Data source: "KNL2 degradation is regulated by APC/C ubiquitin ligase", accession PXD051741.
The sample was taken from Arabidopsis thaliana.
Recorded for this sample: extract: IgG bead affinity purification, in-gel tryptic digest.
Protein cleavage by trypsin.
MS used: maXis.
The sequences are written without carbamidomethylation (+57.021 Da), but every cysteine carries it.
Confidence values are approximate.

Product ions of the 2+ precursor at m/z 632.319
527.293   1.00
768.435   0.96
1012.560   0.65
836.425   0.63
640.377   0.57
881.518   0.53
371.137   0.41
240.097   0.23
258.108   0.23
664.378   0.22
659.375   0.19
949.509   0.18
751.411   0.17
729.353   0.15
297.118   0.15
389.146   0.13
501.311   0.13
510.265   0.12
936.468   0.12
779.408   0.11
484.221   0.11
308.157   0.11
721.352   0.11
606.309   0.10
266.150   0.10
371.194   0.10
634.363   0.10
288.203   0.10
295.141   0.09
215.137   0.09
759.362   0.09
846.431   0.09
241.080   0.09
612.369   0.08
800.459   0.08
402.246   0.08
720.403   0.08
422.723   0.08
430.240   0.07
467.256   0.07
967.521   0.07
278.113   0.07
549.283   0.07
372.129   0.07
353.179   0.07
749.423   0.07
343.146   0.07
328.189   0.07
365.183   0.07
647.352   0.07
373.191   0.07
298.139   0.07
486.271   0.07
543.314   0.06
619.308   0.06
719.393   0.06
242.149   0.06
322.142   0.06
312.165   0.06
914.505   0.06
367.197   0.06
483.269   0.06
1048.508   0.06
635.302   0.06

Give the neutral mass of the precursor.
The calculation (m/z − 1.00728) × 2 returns 1262.623 Da.

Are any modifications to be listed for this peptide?
No, nothing to report.

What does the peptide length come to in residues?
11 residues long.

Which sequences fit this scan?
EGQLGDYVNLR
Estimated probability: 0.90
Lower-ranked matches: EQGLGDYVNLR 0.05
Two adjacent residues could be the other way round.

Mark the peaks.
288.203 (y2), 402.246 (y3), 501.311 (y4), 664.378 (y5), 779.408 (y6), 836.425 (y7), 949.509 (y8), 647.352 (y5-NH3), 297.118 (b3-H2O)

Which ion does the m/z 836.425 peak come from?
You are looking at y7 at m/z 836.425, which corresponds to the last 7 residues (GDYVNLR), charge 1+.